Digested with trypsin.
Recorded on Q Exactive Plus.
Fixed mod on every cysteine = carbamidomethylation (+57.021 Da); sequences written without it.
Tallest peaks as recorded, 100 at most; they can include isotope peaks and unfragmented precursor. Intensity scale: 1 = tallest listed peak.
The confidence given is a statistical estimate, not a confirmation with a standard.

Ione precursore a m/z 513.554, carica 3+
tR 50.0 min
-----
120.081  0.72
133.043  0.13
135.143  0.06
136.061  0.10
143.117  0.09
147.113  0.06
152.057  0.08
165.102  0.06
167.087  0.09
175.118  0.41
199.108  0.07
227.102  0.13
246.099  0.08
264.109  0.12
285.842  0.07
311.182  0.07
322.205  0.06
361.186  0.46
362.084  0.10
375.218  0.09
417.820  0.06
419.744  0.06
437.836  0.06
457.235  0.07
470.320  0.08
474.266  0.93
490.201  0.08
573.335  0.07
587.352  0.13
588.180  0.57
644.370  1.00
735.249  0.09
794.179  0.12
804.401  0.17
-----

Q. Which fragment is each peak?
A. 120.081 Imm-F, 133.043 Imm-C(cam), 175.118 y1, 199.108 internal PE-CO, 227.102 internal PE, 264.109 b3-H3PO4, 361.186 y3, 362.084 b3, 457.235 y4-NH3, 474.266 y4, 490.201 b5-H3PO4, 587.352 y5, 588.180 b5, 644.370 y6, 735.249 b6, 804.401 y7

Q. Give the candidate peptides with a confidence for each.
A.
1) HGS[Phospho]PEFCGILGER [0.99]

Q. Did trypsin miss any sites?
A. There are none.

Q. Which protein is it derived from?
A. SH2 domain-containing adapter protein B (SHB, Q15464), residues 386 to 398.